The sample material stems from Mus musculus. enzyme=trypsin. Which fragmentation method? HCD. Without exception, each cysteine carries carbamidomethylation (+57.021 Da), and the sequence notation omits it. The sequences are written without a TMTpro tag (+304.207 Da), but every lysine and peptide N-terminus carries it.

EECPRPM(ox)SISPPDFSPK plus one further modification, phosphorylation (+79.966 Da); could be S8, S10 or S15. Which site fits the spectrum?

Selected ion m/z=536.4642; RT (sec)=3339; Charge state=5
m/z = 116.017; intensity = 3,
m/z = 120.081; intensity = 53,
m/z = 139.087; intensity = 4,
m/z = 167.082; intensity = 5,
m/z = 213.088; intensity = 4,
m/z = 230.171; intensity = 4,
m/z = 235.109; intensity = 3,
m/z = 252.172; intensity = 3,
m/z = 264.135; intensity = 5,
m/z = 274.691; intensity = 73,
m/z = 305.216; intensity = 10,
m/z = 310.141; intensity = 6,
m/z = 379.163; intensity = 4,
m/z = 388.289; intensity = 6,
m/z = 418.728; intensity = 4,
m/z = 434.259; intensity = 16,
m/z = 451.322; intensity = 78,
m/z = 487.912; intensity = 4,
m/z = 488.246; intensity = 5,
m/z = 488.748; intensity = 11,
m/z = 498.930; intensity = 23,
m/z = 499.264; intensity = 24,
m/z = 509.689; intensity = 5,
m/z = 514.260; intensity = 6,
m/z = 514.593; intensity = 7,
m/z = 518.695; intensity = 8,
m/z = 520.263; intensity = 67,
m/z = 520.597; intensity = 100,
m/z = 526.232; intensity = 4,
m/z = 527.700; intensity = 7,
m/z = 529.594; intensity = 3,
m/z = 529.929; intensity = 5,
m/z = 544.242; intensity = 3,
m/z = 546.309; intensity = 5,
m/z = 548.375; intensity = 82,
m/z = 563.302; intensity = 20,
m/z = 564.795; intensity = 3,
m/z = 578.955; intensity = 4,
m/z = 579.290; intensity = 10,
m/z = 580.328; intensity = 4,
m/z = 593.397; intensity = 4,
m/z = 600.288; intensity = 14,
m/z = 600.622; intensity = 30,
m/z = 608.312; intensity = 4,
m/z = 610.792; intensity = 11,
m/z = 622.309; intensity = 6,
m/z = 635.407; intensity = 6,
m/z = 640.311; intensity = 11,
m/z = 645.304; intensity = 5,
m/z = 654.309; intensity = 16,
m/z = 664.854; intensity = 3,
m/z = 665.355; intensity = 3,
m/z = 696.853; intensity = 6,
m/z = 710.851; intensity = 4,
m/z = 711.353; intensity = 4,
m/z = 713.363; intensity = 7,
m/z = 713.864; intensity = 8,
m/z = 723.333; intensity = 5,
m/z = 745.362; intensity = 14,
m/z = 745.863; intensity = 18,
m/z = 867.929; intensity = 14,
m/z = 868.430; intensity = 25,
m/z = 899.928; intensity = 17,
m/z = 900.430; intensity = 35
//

Ion(s) b8(2+) at 654.309 and b9(2+) at 710.851: match for S10, no match for S8. y7(2+) at 546.309 and y3 at 635.407 can be explained by S10 but not by S15. Position of the modification: S10. Written out: EECPRPM(ox)SIS(ph)PPDFSPK.

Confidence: 95%
Fragment ions: y1 = 451.322, y2 = 548.375, y2(2+) = 274.691, y3 = 635.407, y7(2+) = 546.309, b1 = 434.259, b2 = 563.302, b3 = 723.333, b5(2+) = 488.748, b7(2+) = 610.792, b8(2+) = 654.309, b9(2+) = 710.851, b8-H2O(2+) = 645.304, b10-H3PO4(2+) = 745.362, b13-H3PO4(2+) = 899.928, internal PD = 213.088, internal FS = 235.109, internal PPD = 310.141, internal PPDFS = 544.242, immonium F = 120.081, intact tag = 305.216, b9(2+) 13C = 711.353, b10-H3PO4(2+) 13C = 745.863, b13-H3PO4(2+) 13C = 900.430